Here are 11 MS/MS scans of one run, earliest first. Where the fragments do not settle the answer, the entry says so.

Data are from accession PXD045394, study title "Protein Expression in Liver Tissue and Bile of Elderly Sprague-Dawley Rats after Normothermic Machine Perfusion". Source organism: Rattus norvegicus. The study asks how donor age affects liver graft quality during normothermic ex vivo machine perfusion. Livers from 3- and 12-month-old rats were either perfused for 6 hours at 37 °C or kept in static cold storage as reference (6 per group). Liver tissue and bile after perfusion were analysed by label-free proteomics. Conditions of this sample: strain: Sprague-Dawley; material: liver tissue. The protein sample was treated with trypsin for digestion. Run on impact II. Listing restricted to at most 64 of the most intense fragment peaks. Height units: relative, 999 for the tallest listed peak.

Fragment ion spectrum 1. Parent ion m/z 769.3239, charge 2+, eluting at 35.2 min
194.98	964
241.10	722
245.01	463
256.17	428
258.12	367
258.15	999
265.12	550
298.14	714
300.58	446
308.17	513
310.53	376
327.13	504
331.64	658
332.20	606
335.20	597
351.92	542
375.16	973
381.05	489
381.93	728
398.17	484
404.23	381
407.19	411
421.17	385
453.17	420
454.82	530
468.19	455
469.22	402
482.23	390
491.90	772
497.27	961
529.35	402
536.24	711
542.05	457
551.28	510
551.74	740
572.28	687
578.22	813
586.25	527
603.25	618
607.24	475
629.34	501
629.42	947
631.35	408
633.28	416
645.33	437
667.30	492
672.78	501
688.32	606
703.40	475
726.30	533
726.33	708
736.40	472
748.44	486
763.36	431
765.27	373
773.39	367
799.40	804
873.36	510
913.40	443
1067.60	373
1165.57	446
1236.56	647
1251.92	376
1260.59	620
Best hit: EGDVHSTFEEMEK (secure)
Mods: none | Molecular formula: C64H96N16O26S | Error: -4.5 ppm | Matched intensity: 16% | Taxon: Rattus norvegicus | Order not shown by the fragments: E1-D3, V4-S6, M11-K13
Fragment ions:
194.98	964 ?
241.10	722 ?
245.01	463 ?
256.17	428 ?
258.12	367 ?
258.15	999 y2-H2O
265.12	550 ?
298.14	714 ?
300.58	446 ?
308.17	513 ?
310.53	376 ?
327.13	504 ?
331.64	658 ?
332.20	606 ?
335.20	597 ?
351.92	542 ?
375.16	973 ?
381.05	489 ?
381.93	728 ?
398.17	484 y6-NH3++
404.23	381 ?
407.19	411 y3
421.17	385 ?
453.17	420 ?
454.82	530 ?
468.19	455 ?
469.22	402 ?
482.23	390 ?
491.90	772 ?
497.27	961 ?
529.35	402 ?
536.24	711 y4
542.05	457 ?
551.28	510 ?
551.74	740 ?
572.28	687 ?
578.22	813 ?
586.25	527 ?
603.25	618 ?
607.24	475 b6-H2O
629.34	501 ?
629.42	947 ?
631.35	408 ?
633.28	416 ?
645.33	437 ?
667.30	492 y11-H2O++
672.78	501 ?
688.32	606 ?
703.40	475 ?
726.30	533 b7
726.33	708 ?
736.40	472 ?
748.44	486 ?
763.36	431 ?
765.27	373 ?
773.39	367 ?
799.40	804 ?
873.36	510 b8
913.40	443 y7
1067.60	373 ?
1165.57	446 ?
1236.56	647 y10
1251.92	376 ?
1260.59	620 ?

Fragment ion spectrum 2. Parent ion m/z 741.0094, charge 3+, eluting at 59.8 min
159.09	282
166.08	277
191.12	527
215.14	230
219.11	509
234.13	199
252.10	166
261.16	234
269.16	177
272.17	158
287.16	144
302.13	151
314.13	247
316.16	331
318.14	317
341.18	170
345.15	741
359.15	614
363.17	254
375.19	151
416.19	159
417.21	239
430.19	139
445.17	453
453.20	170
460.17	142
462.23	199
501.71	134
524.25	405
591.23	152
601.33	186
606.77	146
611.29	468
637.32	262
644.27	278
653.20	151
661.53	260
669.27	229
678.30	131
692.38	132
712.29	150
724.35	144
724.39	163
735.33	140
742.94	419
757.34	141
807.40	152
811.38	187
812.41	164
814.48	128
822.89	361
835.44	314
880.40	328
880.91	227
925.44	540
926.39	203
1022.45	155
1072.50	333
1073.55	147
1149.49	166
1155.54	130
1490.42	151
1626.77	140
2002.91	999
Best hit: FAGSVDPTMDKFNSSIAYDR (secure)
Mods: none | Molecular formula: C97H145N25O33S | Error: -4.2 ppm | Matched intensity: 42% | Taxon: Rattus norvegicus | Order not shown by the fragments: F1-A2, G3-S4, P7-K11, S15-I16, Y18-R20
Fragment ions:
159.09	282 ?
166.08	277 ?
191.12	527 a2
215.14	230 ?
219.11	509 b2
234.13	199 ?
252.10	166 ?
261.16	234 ?
269.16	177 ?
272.17	158 ?
287.16	144 ?
302.13	151 internal-SVD
314.13	247 ?
316.16	331 ?
318.14	317 ?
341.18	170 ?
345.15	741 b4-H2O
359.15	614 internal-GSVD
363.17	254 b4
375.19	151 ?
416.19	159 ?
417.21	239 ?
430.19	139 ?
445.17	453 ?
453.20	170 y3
460.17	142 ?
462.23	199 b5
501.71	134 ?
524.25	405 y4
591.23	152 ?
601.33	186 ?
606.77	146 ?
611.29	468 ?
637.32	262 ?
644.27	278 ?
653.20	151 ?
661.53	260 ?
669.27	229 ?
678.30	131 ?
692.38	132 ?
712.29	150 ?
724.35	144 y6
724.39	163 ?
735.33	140 precursor-NH3+++
742.94	419 ?
757.34	141 b8-H2O
807.40	152 ?
811.38	187 y7
812.41	164 ?
814.48	128 ?
822.89	361 y14++
835.44	314 ?
880.40	328 y15++
880.91	227 ?
925.44	540 y8
926.39	203 ?
1022.45	155 ?
1072.50	333 y9
1073.55	147 ?
1149.49	166 ?
1155.54	130 ?
1490.42	151 ?
1626.77	140 y14-H2O
2002.91	999 y18

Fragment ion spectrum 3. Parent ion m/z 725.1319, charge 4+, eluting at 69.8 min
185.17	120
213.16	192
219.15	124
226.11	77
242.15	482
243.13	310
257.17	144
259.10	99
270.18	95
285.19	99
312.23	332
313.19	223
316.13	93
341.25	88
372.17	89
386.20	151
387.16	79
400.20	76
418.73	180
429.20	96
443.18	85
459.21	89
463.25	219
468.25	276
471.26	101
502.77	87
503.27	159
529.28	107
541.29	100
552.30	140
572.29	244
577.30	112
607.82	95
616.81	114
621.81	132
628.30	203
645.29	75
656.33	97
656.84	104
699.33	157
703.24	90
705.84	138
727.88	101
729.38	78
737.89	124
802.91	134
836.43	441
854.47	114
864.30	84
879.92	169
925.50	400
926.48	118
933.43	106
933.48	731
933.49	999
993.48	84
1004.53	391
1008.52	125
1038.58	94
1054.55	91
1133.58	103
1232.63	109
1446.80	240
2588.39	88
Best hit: AAVAWEAGKPLSIEEIEVAPPQAHEVR (probable)
Mods: none | Molecular formula: C130H205N35O40 | Error: -3.4 ppm | Matched intensity: 38% | Order not shown by the fragments: A1-V3, W5-E6, G8-E14, E15-I16, P21-R27
Fragment ions:
185.17	120 ?
213.16	192 ?
219.15	124 ?
226.11	77 ?
242.15	482 b3
243.13	310 ?
257.17	144 ?
259.10	99 ?
270.18	95 ?
285.19	99 a4
312.23	332 ?
313.19	223 b4
316.13	93 ?
341.25	88 ?
372.17	89 internal-IEE
386.20	151 y3-NH3
387.16	79 internal-AWE
400.20	76 ?
418.73	180 y7++
429.20	96 ?
443.18	85 ?
459.21	89 ?
463.25	219 ?
468.25	276 ?
471.26	101 ?
502.77	87 y9++
503.27	159 ?
529.28	107 ?
541.29	100 ?
552.30	140 y10++
572.29	244 ?
577.30	112 ?
607.82	95 y11-H2O++
616.81	114 ?
621.81	132 ?
628.30	203 b6
645.29	75 ?
656.33	97 ?
656.84	104 ?
699.33	157 b7
703.24	90 ?
705.84	138 ?
727.88	101 ?
729.38	78 y13-NH3++
737.89	124 y13++
802.91	134 ?
836.43	441 y7
854.47	114 ?
864.30	84 ?
879.92	169 ?
925.50	400 ?
926.48	118 ?
933.43	106 ?
933.48	731 ?
933.49	999 y8
993.48	84 ?
1004.53	391 y9
1008.52	125 ?
1038.58	94 ?
1054.55	91 ?
1133.58	103 ?
1232.63	109 y11
1446.80	240 ?
2588.39	88 ?

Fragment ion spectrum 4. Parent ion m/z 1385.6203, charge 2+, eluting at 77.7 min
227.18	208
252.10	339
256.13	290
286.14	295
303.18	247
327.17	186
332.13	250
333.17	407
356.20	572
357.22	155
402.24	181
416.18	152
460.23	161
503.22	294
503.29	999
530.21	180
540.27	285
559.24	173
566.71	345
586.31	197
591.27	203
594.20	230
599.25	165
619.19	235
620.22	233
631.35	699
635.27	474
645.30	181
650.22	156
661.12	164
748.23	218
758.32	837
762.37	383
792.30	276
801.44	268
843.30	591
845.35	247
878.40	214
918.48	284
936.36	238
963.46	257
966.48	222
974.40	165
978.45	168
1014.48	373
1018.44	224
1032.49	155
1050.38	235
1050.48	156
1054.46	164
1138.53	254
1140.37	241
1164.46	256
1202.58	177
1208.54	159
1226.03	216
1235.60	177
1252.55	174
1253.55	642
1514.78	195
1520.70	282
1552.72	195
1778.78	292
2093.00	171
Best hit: LLEDGDDFSLNDALDSSNSMQTVQR (probable)
Mods: none | Molecular formula: C113H180N32O47S | Error: -5.0 ppm | Matched intensity: 27% | Taxon: Rattus norvegicus | Order not shown by the fragments: E3-D7, F8-L14, D15-S16, N18-S19, Q24-R25
Fragment ions:
227.18	208 b2
252.10	339 ?
256.13	290 ?
286.14	295 y2-NH3
303.18	247 y2
327.17	186 ?
332.13	250 ?
333.17	407 ?
356.20	572 ?
357.22	155 ?
402.24	181 y3
416.18	152 ?
460.23	161 ?
503.22	294 ?
503.29	999 y4
530.21	180 ?
540.27	285 ?
559.24	173 ?
566.71	345 ?
586.31	197 ?
591.27	203 ?
594.20	230 ?
599.25	165 ?
619.19	235 ?
620.22	233 ?
631.35	699 y5
635.27	474 ?
645.30	181 ?
650.22	156 ?
661.12	164 ?
748.23	218 ?
758.32	837 b7
762.37	383 y6
792.30	276 ?
801.44	268 ?
843.30	591 ?
845.35	247 ?
878.40	214 ?
918.48	284 ?
936.36	238 ?
963.46	257 y8
966.48	222 ?
974.40	165 b9-H2O
978.45	168 ?
1014.48	373 ?
1018.44	224 ?
1032.49	155 y9-H2O
1050.38	235 ?
1050.48	156 y9
1054.46	164 ?
1138.53	254 ?
1140.37	241 ?
1164.46	256 ?
1202.58	177 ?
1208.54	159 ?
1226.03	216 ?
1235.60	177 ?
1252.55	174 y11
1253.55	642 ?
1514.78	195 ?
1520.70	282 ?
1552.72	195 ?
1778.78	292 ?
2093.00	171 ?

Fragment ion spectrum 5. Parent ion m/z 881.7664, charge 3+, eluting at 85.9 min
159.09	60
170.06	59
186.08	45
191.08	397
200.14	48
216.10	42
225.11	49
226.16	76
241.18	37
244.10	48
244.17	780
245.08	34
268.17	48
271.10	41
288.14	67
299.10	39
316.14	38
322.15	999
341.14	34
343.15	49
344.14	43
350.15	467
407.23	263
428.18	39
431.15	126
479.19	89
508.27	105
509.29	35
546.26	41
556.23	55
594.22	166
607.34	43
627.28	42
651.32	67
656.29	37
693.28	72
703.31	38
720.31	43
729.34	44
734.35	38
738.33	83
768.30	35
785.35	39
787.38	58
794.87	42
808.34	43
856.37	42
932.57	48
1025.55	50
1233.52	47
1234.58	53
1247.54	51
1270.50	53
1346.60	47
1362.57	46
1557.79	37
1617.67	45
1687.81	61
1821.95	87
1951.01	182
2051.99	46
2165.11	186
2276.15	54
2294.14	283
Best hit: YWEDVETFSARPDDLLVVTYPK (probable)
Mods: none | Molecular formula: C123H179N27O38 | Error: -4.9 ppm | Matched intensity: 64% | Taxon: Rattus norvegicus | Order not shown by the fragments: Y1-W2, T7-D14, L15-V17, P21-K22
Fragment ions:
159.09	60 immonium W
170.06	59 ?
186.08	45 ?
191.08	397 ?
200.14	48 ?
216.10	42 ?
225.11	49 ?
226.16	76 ?
241.18	37 ?
244.10	48 ?
244.17	780 y2
245.08	34 internal-ED
268.17	48 ?
271.10	41 ?
288.14	67 ?
299.10	39 ?
316.14	38 ?
322.15	999 a2
341.14	34 ?
343.15	49 ?
344.14	43 internal-EDV
350.15	467 b2
407.23	263 y3
428.18	39 ?
431.15	126 internal-WED
479.19	89 b3
508.27	105 y4
509.29	35 ?
546.26	41 ?
556.23	55 ?
594.22	166 b4
607.34	43 y5
627.28	42 ?
651.32	67 ?
656.29	37 ?
693.28	72 b5
703.31	38 ?
720.31	43 ?
729.34	44 ?
734.35	38 ?
738.33	83 ?
768.30	35 ?
785.35	39 ?
787.38	58 ?
794.87	42 ?
808.34	43 ?
856.37	42 b14++
932.57	48 y8
1025.55	50 y18++
1233.52	47 ?
1234.58	53 ?
1247.54	51 ?
1270.50	53 ?
1346.60	47 ?
1362.57	46 ?
1557.79	37 ?
1617.67	45 ?
1687.81	61 ?
1821.95	87 y16
1951.01	182 y17
2051.99	46 ?
2165.11	186 y19
2276.15	54 y20-H2O
2294.14	283 y20

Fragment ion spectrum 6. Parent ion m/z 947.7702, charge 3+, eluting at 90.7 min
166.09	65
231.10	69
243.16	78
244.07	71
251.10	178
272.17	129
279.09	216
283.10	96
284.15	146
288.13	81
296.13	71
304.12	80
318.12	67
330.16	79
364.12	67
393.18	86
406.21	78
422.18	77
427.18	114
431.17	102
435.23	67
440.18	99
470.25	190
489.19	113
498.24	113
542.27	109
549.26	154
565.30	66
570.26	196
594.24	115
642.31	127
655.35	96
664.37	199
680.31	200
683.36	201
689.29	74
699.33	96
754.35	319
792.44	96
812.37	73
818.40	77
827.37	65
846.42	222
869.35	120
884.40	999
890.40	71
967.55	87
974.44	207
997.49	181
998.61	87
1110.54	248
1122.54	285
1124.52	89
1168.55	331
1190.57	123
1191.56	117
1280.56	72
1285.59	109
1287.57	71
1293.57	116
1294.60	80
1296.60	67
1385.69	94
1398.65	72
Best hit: FGDIHIYEFYASTEGNIGFMNYPR (secure)
Mods: none | Molecular formula: C132H181N31O38S | Error: -0.6 ppm | Matched intensity: 40% | Order not shown by the fragments: F1-H5, E8-F9, A11-S12, T13-E14, G15-N16, M20-N21, P23-R24
Fragment ions:
166.09	65 ?
231.10	69 ?
243.16	78 ?
244.07	71 ?
251.10	178 ?
272.17	129 y2
279.09	216 ?
283.10	96 ?
284.15	146 ?
288.13	81 ?
296.13	71 ?
304.12	80 ?
318.12	67 ?
330.16	79 ?
364.12	67 ?
393.18	86 ?
406.21	78 ?
422.18	77 ?
427.18	114 ?
431.17	102 ?
435.23	67 y3
440.18	99 internal-YEF
470.25	190 ?
489.19	113 ?
498.24	113 ?
542.27	109 a5
549.26	154 ?
565.30	66 ?
570.26	196 b5
594.24	115 ?
642.31	127 ?
655.35	96 a6
664.37	199 ?
680.31	200 y5
683.36	201 b6
689.29	74 ?
699.33	96 ?
754.35	319 ?
792.44	96 ?
812.37	73 ?
818.40	77 ?
827.37	65 y6
846.42	222 b7
869.35	120 ?
884.40	999 y7
890.40	71 ?
967.55	87 ?
974.44	207 ?
997.49	181 y8
998.61	87 ?
1110.54	248 ?
1122.54	285 b9
1124.52	89 ?
1168.55	331 y10
1190.57	123 ?
1191.56	117 ?
1280.56	72 y11-NH3
1285.59	109 b10
1287.57	71 ?
1293.57	116 ?
1294.60	80 ?
1296.60	67 ?
1385.69	94 ?
1398.65	72 y12

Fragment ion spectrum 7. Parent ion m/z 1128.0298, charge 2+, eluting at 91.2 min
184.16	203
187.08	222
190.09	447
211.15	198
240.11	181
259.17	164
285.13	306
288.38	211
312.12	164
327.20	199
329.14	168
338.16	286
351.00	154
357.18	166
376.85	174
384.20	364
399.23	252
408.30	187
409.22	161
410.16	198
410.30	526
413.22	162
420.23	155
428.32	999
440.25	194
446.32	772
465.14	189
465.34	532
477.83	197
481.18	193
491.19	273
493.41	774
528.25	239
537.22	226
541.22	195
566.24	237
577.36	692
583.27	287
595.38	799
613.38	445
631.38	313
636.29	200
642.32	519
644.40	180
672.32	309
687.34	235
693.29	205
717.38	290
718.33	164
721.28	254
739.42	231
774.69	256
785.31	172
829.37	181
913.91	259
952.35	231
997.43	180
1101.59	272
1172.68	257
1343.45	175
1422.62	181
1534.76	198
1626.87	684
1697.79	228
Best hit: HFDSAYLYEVEEEVGQAIR (uncertain)
Fragment ions:
184.16	203 ?
187.08	222 ?
190.09	447 ?
211.15	198 ?
240.11	181 ?
259.17	164 ?
285.13	306 b2
288.38	211 ?
312.12	164 ?
327.20	199 ?
329.14	168 ?
338.16	286 ?
351.00	154 ?
357.18	166 ?
376.85	174 ?
384.20	364 ?
399.23	252 ?
408.30	187 ?
409.22	161 ?
410.16	198 ?
410.30	526 ?
413.22	162 ?
420.23	155 ?
428.32	999 ?
440.25	194 ?
446.32	772 ?
465.14	189 ?
465.34	532 ?
477.83	197 ?
481.18	193 ?
491.19	273 ?
493.41	774 ?
528.25	239 ?
537.22	226 ?
541.22	195 ?
566.24	237 ?
577.36	692 ?
583.27	287 ?
595.38	799 ?
613.38	445 ?
631.38	313 ?
636.29	200 ?
642.32	519 ?
644.40	180 ?
672.32	309 ?
687.34	235 ?
693.29	205 ?
717.38	290 ?
718.33	164 ?
721.28	254 ?
739.42	231 ?
774.69	256 ?
785.31	172 ?
829.37	181 ?
913.91	259 ?
952.35	231 ?
997.43	180 b8
1101.59	272 ?
1172.68	257 ?
1343.45	175 ?
1422.62	181 ?
1534.76	198 y13
1626.87	684 ?
1697.79	228 ?

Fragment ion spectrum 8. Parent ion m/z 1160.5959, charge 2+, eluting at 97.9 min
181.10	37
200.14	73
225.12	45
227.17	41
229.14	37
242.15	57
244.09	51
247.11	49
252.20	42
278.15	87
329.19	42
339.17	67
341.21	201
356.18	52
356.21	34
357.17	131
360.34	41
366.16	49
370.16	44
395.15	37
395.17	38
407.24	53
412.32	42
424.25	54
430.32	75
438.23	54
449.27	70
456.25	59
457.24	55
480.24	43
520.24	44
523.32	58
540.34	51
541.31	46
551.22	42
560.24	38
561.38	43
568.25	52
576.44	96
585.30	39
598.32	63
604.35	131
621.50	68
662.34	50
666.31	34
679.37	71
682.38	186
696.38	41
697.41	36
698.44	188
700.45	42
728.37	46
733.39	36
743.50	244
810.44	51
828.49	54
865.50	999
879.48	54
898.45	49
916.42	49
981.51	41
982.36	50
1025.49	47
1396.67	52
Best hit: VQLNIQDLLQMQYEGVAVMK (probable)
Mods: none | Molecular formula: C102H170N26O31S2 | Error: -8.4 ppm | Matched intensity: 15% | Taxon: Rattus norvegicus | Order not shown by the fragments: V1-L3, N4-L8, L9-Y13, G15-V18, M19-K20
Fragment ions:
181.10	37 ?
200.14	73 a2
225.12	45 ?
227.17	41 ?
229.14	37 ?
242.15	57 ?
244.09	51 ?
247.11	49 ?
252.20	42 ?
278.15	87 y2
329.19	42 ?
339.17	67 ?
341.21	201 b3
356.18	52 ?
356.21	34 ?
357.17	131 ?
360.34	41 ?
366.16	49 ?
370.16	44 ?
395.15	37 ?
395.17	38 ?
407.24	53 ?
412.32	42 ?
424.25	54 ?
430.32	75 ?
438.23	54 b4-NH3
449.27	70 ?
456.25	59 ?
457.24	55 ?
480.24	43 ?
520.24	44 ?
523.32	58 ?
540.34	51 ?
541.31	46 ?
551.22	42 ?
560.24	38 ?
561.38	43 ?
568.25	52 ?
576.44	96 ?
585.30	39 ?
598.32	63 ?
604.35	131 y6
621.50	68 ?
662.34	50 ?
666.31	34 ?
679.37	71 b6-NH3
682.38	186 ?
696.38	41 ?
697.41	36 ?
698.44	188 ?
700.45	42 ?
728.37	46 ?
733.39	36 y7
743.50	244 ?
810.44	51 ?
828.49	54 ?
865.50	999 ?
879.48	54 ?
898.45	49 ?
916.42	49 ?
981.51	41 y17-H2O++
982.36	50 ?
1025.49	47 ?
1396.67	52 y12

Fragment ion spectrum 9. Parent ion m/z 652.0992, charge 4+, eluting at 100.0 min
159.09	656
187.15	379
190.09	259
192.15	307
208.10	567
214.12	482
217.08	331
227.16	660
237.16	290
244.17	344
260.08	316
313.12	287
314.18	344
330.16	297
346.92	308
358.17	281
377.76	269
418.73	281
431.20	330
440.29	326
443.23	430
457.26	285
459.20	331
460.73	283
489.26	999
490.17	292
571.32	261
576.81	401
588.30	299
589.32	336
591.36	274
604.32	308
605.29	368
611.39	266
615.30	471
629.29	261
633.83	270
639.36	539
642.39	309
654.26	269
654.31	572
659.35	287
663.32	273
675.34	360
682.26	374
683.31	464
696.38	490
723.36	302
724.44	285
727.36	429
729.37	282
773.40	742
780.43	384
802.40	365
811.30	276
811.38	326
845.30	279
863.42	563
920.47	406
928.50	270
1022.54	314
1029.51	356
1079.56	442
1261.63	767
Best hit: VSEPLLWELFLQAGPVVNTHMPK (probable)
Mods: none | Molecular formula: C122H189N29O32S | Error: -3.7 ppm | Matched intensity: 16% | Taxon: Rattus norvegicus | Order not shown by the fragments: V1-L6, W7-F10, L11-A13, P15-V17, N18-M21, P22-K23
Fragment ions:
159.09	656 immonium W
187.15	379 ?
190.09	259 ?
192.15	307 ?
208.10	567 ?
214.12	482 ?
217.08	331 ?
227.16	660 ?
237.16	290 ?
244.17	344 y2
260.08	316 ?
313.12	287 ?
314.18	344 ?
330.16	297 ?
346.92	308 ?
358.17	281 ?
377.76	269 ?
418.73	281 ?
431.20	330 ?
440.29	326 ?
443.23	430 ?
457.26	285 ?
459.20	331 ?
460.73	283 ?
489.26	999 ?
490.17	292 ?
571.32	261 ?
576.81	401 ?
588.30	299 ?
589.32	336 ?
591.36	274 ?
604.32	308 ?
605.29	368 ?
611.39	266 ?
615.30	471 ?
629.29	261 ?
633.83	270 ?
639.36	539 b6
642.39	309 ?
654.26	269 ?
654.31	572 ?
659.35	287 ?
663.32	273 ?
675.34	360 ?
682.26	374 ?
683.31	464 ?
696.38	490 y13++
723.36	302 ?
724.44	285 ?
727.36	429 y6
729.37	282 ?
773.40	742 ?
780.43	384 ?
802.40	365 ?
811.30	276 ?
811.38	326 ?
845.30	279 ?
863.42	563 ?
920.47	406 ?
928.50	270 ?
1022.54	314 y9
1029.51	356 ?
1079.56	442 y10
1261.63	767 y12-NH3

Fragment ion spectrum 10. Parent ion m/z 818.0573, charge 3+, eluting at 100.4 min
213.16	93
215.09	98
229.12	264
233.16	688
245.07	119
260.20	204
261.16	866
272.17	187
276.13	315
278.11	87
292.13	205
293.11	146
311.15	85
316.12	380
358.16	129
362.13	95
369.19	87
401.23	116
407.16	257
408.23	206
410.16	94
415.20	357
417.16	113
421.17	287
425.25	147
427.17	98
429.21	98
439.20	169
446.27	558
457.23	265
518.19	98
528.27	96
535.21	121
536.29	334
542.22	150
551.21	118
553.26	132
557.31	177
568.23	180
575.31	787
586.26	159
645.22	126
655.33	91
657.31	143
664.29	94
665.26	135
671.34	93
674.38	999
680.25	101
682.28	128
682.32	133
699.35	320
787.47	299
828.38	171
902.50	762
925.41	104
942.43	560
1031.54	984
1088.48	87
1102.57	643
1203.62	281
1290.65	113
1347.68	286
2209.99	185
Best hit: FLFQYENYGSTAEDIVEWLK (secure)
Mods: none | Molecular formula: C116H162N24O35 | Error: -5.4 ppm | Matched intensity: 77% | Taxon: Rattus norvegicus | Order not shown by the fragments: F1-L2, L19-K20
Fragment ions:
213.16	93 internal-IV
215.09	98 ?
229.12	264 internal-DI
233.16	688 a2
245.07	119 internal-ED
260.20	204 y2
261.16	866 b2
272.17	187 ?
276.13	315 internal-FQ
278.11	87 internal-NY
292.13	205 internal-QY
293.11	146 internal-YE
311.15	85 ?
316.12	380 internal-AED
358.16	129 ?
362.13	95 ?
369.19	87 ?
401.23	116 ?
407.16	257 internal-YEN
408.23	206 b3
410.16	94 ?
415.20	357 internal-VEW
417.16	113 internal-TAED
421.17	287 internal-QYE
425.25	147 ?
427.17	98 ?
429.21	98 ?
439.20	169 ?
446.27	558 y3
457.23	265 internal-EDIV
518.19	98 ?
528.27	96 ?
535.21	121 internal-QYEN
536.29	334 b4
542.22	150 ?
551.21	118 ?
553.26	132 ?
557.31	177 ?
568.23	180 ?
575.31	787 y4
586.26	159 ?
645.22	126 ?
655.33	91 ?
657.31	143 ?
664.29	94 ?
665.26	135 ?
671.34	93 ?
674.38	999 y5
680.25	101 ?
682.28	128 ?
682.32	133 b5-NH3
699.35	320 b5
787.47	299 y6
828.38	171 b6
902.50	762 y7
925.41	104 b7-NH3
942.43	560 b7
1031.54	984 y8
1088.48	87 ?
1102.57	643 y9
1203.62	281 y10
1290.65	113 y11
1347.68	286 y12
2209.99	185 ?

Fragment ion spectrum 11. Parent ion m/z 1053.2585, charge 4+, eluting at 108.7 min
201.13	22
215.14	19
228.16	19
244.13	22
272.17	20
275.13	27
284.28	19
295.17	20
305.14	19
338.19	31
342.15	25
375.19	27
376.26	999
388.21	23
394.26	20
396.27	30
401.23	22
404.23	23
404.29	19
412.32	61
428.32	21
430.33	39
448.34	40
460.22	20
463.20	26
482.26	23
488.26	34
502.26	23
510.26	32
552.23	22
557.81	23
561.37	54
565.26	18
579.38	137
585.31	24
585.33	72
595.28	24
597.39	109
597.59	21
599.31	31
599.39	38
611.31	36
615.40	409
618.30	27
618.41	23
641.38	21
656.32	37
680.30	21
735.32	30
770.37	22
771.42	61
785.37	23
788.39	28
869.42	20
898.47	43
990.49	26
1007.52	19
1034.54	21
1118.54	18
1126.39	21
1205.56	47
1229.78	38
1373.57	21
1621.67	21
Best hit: HHPLNWLMYSVNGAEIIFNPSATIGELSESMWPIEAR (uncertain)
Fragment ions:
201.13	22 ?
215.14	19 ?
228.16	19 ?
244.13	22 ?
272.17	20 ?
275.13	27 b2
284.28	19 ?
295.17	20 ?
305.14	19 ?
338.19	31 ?
342.15	25 ?
375.19	27 ?
376.26	999 ?
388.21	23 ?
394.26	20 ?
396.27	30 ?
401.23	22 ?
404.23	23 ?
404.29	19 ?
412.32	61 ?
428.32	21 ?
430.33	39 ?
448.34	40 ?
460.22	20 ?
463.20	26 ?
482.26	23 ?
488.26	34 ?
502.26	23 ?
510.26	32 ?
552.23	22 ?
557.81	23 ?
561.37	54 ?
565.26	18 ?
579.38	137 ?
585.31	24 ?
585.33	72 y5
595.28	24 ?
597.39	109 ?
597.59	21 ?
599.31	31 b5
599.39	38 ?
611.31	36 ?
615.40	409 ?
618.30	27 ?
618.41	23 ?
641.38	21 ?
656.32	37 ?
680.30	21 ?
735.32	30 ?
770.37	22 ?
771.42	61 y6
785.37	23 b6
788.39	28 ?
869.42	20 ?
898.47	43 b7
990.49	26 ?
1007.52	19 ?
1034.54	21 ?
1118.54	18 y9
1126.39	21 ?
1205.56	47 y10
1229.78	38 ?
1373.57	21 ?
1621.67	21 ?